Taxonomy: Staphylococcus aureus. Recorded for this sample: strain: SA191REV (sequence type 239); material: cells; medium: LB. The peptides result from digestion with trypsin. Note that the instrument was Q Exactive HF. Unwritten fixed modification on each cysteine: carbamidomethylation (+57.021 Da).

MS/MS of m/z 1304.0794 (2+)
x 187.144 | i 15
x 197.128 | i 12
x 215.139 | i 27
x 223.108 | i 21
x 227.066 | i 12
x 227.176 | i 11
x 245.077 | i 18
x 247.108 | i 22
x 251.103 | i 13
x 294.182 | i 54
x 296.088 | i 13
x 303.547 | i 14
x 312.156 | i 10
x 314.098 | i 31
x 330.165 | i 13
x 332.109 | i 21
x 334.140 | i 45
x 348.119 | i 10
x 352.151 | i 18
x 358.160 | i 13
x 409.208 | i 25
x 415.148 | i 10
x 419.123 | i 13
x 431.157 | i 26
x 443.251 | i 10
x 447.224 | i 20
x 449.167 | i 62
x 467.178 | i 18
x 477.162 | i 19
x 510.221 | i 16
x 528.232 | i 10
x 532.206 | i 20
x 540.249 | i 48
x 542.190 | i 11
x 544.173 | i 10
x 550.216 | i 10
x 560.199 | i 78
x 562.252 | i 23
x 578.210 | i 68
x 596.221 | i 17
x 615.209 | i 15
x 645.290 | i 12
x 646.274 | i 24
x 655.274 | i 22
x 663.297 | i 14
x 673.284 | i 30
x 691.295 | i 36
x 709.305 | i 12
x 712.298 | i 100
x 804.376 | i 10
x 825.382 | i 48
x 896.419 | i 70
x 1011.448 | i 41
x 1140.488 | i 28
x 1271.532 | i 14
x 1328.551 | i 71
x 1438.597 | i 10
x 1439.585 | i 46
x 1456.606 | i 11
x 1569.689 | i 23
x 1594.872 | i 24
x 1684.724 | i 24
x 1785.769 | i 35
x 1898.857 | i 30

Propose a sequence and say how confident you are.
1) EDSYTILTDIQGMEDALGDMDFK 99%

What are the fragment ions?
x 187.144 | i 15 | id internal TI-CO
x 197.128 | i 12 | id internal TI-H2O
x 215.139 | i 27 | id internal TI
x 223.108 | i 21 | id internal SY-CO
x 227.066 | i 12 | id b2-H2O
x 227.176 | i 11 | id internal IL
x 245.077 | i 18 | id b2
x 247.108 | i 22 | id n/a
x 251.103 | i 13 | id internal SY
x 294.182 | i 54 | id y2
x 296.088 | i 13 | id n/a
x 303.547 | i 14 | id n/a
x 312.156 | i 10 | id internal LTD-H2O
x 314.098 | i 31 | id b3-H2O
x 330.165 | i 13 | id internal LTD
x 332.109 | i 21 | id b3
x 334.140 | i 45 | id internal SYT-H2O
x 348.119 | i 10 | id n/a
x 352.151 | i 18 | id internal SYT
x 358.160 | i 13 | id n/a
x 409.208 | i 25 | id y3
x 415.148 | i 10 | id n/a
x 419.123 | i 13 | id internal GDMD
x 431.157 | i 26 | id n/a
x 443.251 | i 10 | id internal ILTD
x 447.224 | i 20 | id n/a
x 449.167 | i 62 | id n/a
x 467.178 | i 18 | id internal DSYT
x 477.162 | i 19 | id b4-H2O
x 510.221 | i 16 | id n/a
x 528.232 | i 10 | id n/a
x 532.206 | i 20 | id n/a
x 540.249 | i 48 | id y4
x 542.190 | i 11 | id n/a
x 544.173 | i 10 | id n/a
x 550.216 | i 10 | id n/a
x 560.199 | i 78 | id n/a
x 562.252 | i 23 | id n/a
x 578.210 | i 68 | id b5-H2O
x 596.221 | i 17 | id b5
x 615.209 | i 15 | id n/a
x 645.290 | i 12 | id n/a
x 646.274 | i 24 | id n/a
x 655.274 | i 22 | id y5
x 663.297 | i 14 | id n/a
x 673.284 | i 30 | id n/a
x 691.295 | i 36 | id b6-H2O
x 709.305 | i 12 | id b6
x 712.298 | i 100 | id y6
x 804.376 | i 10 | id b7-H2O
x 825.382 | i 48 | id y7
x 896.419 | i 70 | id y8
x 1011.448 | i 41 | id y9
x 1140.488 | i 28 | id y10
x 1271.532 | i 14 | id y11
x 1328.551 | i 71 | id y12
x 1438.597 | i 10 | id y13-H2O
x 1439.585 | i 46 | id y13-NH3
x 1456.606 | i 11 | id y13
x 1569.689 | i 23 | id y14
x 1594.872 | i 24 | id n/a
x 1684.724 | i 24 | id y15
x 1785.769 | i 35 | id y16
x 1898.857 | i 30 | id y17

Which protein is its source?
Polyribonucleotide nucleotidyltransferase (pnp, Q99UJ8), residues 476 to 498.

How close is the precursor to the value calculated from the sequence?
Compared with the calculated m/z (1304.0775), the error amounts to +1.5 ppm.